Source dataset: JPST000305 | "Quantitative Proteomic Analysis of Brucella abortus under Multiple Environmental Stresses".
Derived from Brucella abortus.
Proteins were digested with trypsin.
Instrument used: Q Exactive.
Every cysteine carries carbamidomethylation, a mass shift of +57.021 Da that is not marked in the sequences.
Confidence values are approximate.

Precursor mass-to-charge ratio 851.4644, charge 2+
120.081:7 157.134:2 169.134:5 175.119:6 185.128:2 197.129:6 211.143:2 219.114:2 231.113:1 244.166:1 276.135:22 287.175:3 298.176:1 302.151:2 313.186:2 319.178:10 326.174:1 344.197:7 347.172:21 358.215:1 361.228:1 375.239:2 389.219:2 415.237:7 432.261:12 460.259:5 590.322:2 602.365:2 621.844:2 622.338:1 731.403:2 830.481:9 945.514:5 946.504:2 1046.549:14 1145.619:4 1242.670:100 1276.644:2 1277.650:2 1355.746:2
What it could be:
1. AGFALPVTDVENITVR	0.99
Molecular formula: C76H124N20O24 | Monoisotopic mass: 1700.9097 Da | Intensity explained: 88% | Source protein: Methyltransferase type 11 domain-containing protein (BruAb1_1857, Q57B14) | Species: Brucella abortus | Neutral mass: 1700.914 Da | Order not fixed by the main ion series: A1-F3, N12-I13, T14-V15
Assigned peaks: 120.081 [imm F]; 157.134 [internal-AL-CO]; 169.134 [internal-PV-CO]; 175.119 [y1]; 185.128 [internal-AL]; 197.129 [internal-PV]; 211.143 [internal-LP]; 219.114 [internal-FA]; 276.135 [b3]; 298.176 [internal-PVT]; 319.178 [a4]; 347.172 [b4]; 358.215 [y3-NH3]; 375.239 [y3]; 389.219 [internal-GFAL]; 432.261 [a5]; 460.259 [b5]; 602.365 [y5]; 621.844 [y11^2]; 731.403 [y6]; 830.481 [y7]; 945.514 [y8]; 1046.549 [y9]; 1145.619 [y10]; 1242.670 [y11]; 1355.746 [y12]